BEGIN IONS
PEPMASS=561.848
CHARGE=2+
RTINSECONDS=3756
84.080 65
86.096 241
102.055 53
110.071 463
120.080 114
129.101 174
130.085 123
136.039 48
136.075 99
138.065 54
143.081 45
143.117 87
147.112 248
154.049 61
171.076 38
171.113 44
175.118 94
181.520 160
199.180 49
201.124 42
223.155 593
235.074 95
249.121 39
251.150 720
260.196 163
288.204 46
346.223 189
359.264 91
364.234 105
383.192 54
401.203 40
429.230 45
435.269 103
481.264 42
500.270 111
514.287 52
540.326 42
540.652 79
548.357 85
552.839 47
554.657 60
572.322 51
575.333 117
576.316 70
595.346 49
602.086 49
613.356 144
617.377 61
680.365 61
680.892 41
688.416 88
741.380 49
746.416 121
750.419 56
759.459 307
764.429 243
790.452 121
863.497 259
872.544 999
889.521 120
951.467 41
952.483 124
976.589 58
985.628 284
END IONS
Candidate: HLLAISEVIK (confident, 99%)
Chemical formula: C52H91N13O14 | Calculated monoisotopic mass: 1121.6808 Da | Explained intensity: 71% | Backbone bonds with an ion: 8 of 9 | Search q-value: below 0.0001 | Protein match: Transmembrane protein (TGME49_305270, S8GG18) | Protein positions: 514-523 | Precursor neutral mass: 1121.681 Da | Residues whose order the peaks leave open: S6-E7
Annotation:
imm K-NH3 84.080
imm L/I 86.096
imm E 102.055
imm H 110.071
y1-H2O 129.101
y1-NH3 130.085
y1 147.112
int(IS) 201.124
a2 223.155
b2 251.150
y2 260.196
b3-H2O 346.223
y3 359.264
b3 364.234
int(AISE) 401.203
b4 435.269
b5 548.357
precursor-H2O++ 552.839
y5 575.333
b6-H2O 617.377
y6 688.416
b7-H2O 746.416
y7 759.459
b7 764.429
b8 863.497
y8 872.544
b9 976.589
y9 985.628

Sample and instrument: Sample organism: Toxoplasma gondii ME49. Sample conditions: strain: ME49; extract: in-gel tryptic digest. Enzyme: trypsin. Data were collected on Orbitrap Eclipse.